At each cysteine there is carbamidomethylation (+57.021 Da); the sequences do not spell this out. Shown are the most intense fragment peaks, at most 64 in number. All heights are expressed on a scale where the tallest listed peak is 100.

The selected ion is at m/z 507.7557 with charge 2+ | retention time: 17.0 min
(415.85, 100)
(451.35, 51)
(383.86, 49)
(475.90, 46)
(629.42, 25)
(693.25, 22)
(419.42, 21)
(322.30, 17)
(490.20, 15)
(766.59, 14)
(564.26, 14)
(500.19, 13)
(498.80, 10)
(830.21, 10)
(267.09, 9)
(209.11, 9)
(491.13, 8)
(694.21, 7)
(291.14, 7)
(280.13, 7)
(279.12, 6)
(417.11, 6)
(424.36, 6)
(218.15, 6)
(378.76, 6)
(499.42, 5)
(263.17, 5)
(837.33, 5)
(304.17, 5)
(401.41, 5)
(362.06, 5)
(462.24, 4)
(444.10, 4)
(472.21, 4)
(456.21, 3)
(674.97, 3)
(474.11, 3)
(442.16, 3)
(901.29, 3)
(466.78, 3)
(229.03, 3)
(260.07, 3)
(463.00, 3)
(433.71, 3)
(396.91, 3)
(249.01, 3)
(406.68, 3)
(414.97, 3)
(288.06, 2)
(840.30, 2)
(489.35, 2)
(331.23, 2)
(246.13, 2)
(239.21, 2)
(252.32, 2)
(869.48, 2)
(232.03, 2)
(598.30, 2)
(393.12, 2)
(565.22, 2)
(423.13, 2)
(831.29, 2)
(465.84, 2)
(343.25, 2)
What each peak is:
322.30 → b3
415.85 → y6²⁺
417.11 → y3
451.35 → y7²⁺ or b4
498.80 → precursor-H2O²⁺
564.26 → y4
565.22 → y4 iso1
598.30 → b5
693.25 → y5
694.21 → y5 iso1
830.21 → y6
831.29 → y6 iso1
840.30 → b7
901.29 → y7
Best hit: IAHEM(ox)IER (99%)
Modifications: oxidation on M5; Chemical formula: C42H71N13O14S; Calculated monoisotopic mass: 1013.4964 Da; Mass error: +0.4 ppm; Bonds covered: 6 of 7; From protein: Bifunctional protein PyrR (pyrR, P39765); Protein positions: 20-27; Precursor neutral mass: 1013.497 Da; Order not shown by the fragments: I6-E7

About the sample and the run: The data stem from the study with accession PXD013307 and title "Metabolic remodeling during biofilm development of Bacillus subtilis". The sample was obtained from Bacillus subtilis subsp. subtilis NCIB 3610 = ATCC 6051 = DSM 10. Sample conditions: strain: NCIB 3610; material: pellicle biofilm cells; time: 32 h. The enzyme used for digestion was trypsin. Fragmentation used: HCD. Expect fragment mass errors of up to 0.5 m/z.